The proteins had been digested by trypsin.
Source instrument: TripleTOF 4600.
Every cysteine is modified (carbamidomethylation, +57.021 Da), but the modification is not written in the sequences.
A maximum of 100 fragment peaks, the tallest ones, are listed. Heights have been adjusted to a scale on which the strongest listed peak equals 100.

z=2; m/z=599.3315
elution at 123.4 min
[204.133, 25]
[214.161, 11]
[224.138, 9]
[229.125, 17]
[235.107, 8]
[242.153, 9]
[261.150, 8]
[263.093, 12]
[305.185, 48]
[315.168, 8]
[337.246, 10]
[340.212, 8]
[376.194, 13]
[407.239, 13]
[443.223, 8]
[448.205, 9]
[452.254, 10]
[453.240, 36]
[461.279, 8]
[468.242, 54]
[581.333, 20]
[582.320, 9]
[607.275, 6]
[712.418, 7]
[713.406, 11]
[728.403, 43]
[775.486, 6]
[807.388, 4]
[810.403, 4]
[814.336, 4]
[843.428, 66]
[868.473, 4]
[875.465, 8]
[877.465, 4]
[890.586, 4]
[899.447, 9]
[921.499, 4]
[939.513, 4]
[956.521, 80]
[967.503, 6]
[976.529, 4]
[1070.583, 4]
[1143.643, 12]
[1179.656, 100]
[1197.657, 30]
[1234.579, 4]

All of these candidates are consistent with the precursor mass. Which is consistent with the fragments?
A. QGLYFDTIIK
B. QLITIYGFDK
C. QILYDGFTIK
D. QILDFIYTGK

Answer: D, QILDFIYTGK. Matched ions (b and y): 0 for A, 3 for B, 3 for C and 8 for D.

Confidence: high, 99%
Marked peaks:
* 204.133 = y2
* 214.161 = a2
* 224.138 = b2-H2O
* 242.153 = b2
* 305.185 = y3
* 452.254 = b4-H2O
* 453.240 = b4-NH3
* 468.242 = y4
* 581.333 = y5
* 712.418 = b6-H2O
* 713.406 = b6-NH3
* 728.403 = y6
* 843.428 = y7
* 875.465 = b7-H2O
* 956.521 = y8
* 976.529 = b8-H2O
* 1197.657 = parent